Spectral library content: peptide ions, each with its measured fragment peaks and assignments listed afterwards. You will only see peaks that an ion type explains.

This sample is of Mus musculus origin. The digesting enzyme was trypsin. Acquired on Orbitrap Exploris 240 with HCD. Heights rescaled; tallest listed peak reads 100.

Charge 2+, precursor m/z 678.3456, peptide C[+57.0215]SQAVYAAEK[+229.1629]
133.043	24	a_1
136.076	11	immonium Y
172.108	4	QA-CO internal
200.103	9	QA internal
216.098	9	SQ internal
220.075	10	a_2
230.059	5	b_2-H2O
230.169	23	cleaved tag
248.070	14	b_2
287.135	11	SQA internal
299.171	6	QAV internal
358.118	27	b_3-H2O
359.101	4	b_3-NH3
376.128	45	b_3
376.276	33	y_1
386.203	5	SQAV internal
419.171	6	a_4
429.154	5	b_4-H2O
430.138	7	b_4-NH3
447.165	38	b_4
505.319	29	y_2
546.234	4	b_5
576.356	53	y_3
647.393	57	y_4
810.456	100	y_5
909.525	30	y_6
980.562	16	y_7
Est. probability: 99%

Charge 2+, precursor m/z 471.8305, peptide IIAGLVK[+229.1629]
185.128	4	IA internal
199.180	72	a_2
227.175	25	b_2
230.170	66	cleaved tag
242.150	15	IAG internal
327.238	4	a_4
355.234	6	b_4
376.275	100	y_1
475.343	73	y_2
588.427	11	y_3
645.448	32	y_4
716.485	81	y_5
Est. probability: 99%